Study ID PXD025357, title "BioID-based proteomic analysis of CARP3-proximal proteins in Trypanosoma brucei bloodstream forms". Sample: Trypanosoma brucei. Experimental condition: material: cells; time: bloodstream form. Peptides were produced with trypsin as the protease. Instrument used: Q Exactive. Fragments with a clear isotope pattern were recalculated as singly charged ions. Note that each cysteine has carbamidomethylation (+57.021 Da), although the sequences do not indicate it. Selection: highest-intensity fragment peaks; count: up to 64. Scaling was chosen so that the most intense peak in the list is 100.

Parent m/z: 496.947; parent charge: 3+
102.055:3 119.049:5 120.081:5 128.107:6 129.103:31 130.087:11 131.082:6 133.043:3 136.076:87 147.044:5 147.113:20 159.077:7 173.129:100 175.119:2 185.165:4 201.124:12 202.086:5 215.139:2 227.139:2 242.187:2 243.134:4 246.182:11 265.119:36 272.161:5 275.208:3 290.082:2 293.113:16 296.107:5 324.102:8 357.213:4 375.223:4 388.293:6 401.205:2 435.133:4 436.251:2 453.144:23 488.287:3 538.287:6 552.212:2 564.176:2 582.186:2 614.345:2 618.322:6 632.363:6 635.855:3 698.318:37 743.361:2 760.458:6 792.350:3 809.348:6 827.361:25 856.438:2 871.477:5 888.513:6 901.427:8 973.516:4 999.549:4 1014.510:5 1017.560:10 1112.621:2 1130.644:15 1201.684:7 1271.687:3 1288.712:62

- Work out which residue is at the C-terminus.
  It is lysine (K).

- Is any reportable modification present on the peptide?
  Negative.

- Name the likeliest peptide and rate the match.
  SISALEQKEDLKK [99%]

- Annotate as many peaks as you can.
  147.11  y1
275.21  y2
388.29  y3
632.36  y5
760.46  y6
888.51  y7
1017.56  y8
1130.64  y9
1201.68  y10
1288.71  y11
201.12  b2
129.10  y1-18
130.09  y1-17
436.25  y7-17^2
999.55  y8-18
1271.69  y11-17
635.86  y11-18^2
173.13  a2
131.08  int(SA-28)
159.08  int(SA)
215.14  int(LE-28)
242.19  int(LK)
243.13  int(LE)
272.16  int(ISA)
357.21  int(DLK)
401.21  int(SALE)
102.06  imm(E)

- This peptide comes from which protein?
  14-3-3-like protein, putative (Tb11.02.4700, Q384Y3), residues 68 to 80.

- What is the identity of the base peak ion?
  The ion at m/z 173.129 is a2, corresponding to the first 2 residues (SI), charge 1+, minus CO.

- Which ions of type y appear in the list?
  y1, y2, y3, y5, y6, y7, y8, y9, y10 and y11.

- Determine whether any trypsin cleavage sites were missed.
  2 altogether: after K8 and K12.